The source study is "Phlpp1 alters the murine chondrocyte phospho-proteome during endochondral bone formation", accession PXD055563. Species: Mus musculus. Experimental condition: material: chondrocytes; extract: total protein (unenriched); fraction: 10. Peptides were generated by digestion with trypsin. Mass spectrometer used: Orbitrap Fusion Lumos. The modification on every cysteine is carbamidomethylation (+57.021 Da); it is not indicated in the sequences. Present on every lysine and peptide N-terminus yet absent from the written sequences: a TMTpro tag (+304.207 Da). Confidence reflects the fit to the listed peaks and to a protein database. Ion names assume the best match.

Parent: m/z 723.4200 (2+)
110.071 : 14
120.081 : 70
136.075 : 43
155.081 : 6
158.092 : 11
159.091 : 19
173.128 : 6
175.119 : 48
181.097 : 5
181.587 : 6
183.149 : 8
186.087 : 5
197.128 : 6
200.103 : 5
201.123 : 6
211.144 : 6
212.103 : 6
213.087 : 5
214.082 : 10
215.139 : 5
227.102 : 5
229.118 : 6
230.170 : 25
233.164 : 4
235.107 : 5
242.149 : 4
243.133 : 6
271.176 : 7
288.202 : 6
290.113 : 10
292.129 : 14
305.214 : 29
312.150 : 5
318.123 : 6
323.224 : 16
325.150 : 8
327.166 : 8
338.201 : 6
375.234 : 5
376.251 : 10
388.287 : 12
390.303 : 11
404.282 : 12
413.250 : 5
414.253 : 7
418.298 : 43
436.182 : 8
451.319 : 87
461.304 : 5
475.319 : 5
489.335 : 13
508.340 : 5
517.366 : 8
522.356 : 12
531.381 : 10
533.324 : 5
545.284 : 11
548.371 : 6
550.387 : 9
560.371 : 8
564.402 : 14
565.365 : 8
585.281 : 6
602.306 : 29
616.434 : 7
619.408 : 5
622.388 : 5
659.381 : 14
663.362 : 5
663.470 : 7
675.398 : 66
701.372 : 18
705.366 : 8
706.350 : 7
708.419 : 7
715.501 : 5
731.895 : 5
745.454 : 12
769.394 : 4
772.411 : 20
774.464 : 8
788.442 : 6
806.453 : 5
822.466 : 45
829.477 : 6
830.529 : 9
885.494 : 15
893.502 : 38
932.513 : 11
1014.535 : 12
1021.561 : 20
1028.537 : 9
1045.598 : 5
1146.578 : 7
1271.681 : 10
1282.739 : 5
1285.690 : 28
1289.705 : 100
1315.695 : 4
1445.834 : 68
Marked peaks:
y1: 175.119
y2: 288.202
y3: 375.234
y8: 1028.537
b1: 418.298
b2: 565.365
b4: 829.477
y1-17: 158.092
y2-17: 271.176
a1: 390.303
p: 1445.834
immonium F: 120.081
immonium Y: 136.075
whole tag: 305.214
Peptide call: LFTYLESLR (99%)
Chemical formula: C62[13C]7H109N13[15N]2O18
Calculated mass: 1444.8251 Da
Share of listed intensity explained: 26%
Cleavages seen: 6 of 8
From protein: Protein diaphanous homolog 3 (Diaph3, Q9Z207)
Species: Mus musculus
Observed mass: 1444.825 Da
Stretches of unproven order: T3-Y4, L5-E6
Probable co-eluting peptide: LAADFAQMELAVGPLCR (3+, m/z 722.72): b2 489.335, y4 545.284, b3 560.371, y5 602.306, b4 675.398, y6 701.372, y7 772.411, b5 822.466, y8 885.494, b6 893.502, y9 1014.535, b7 1021.561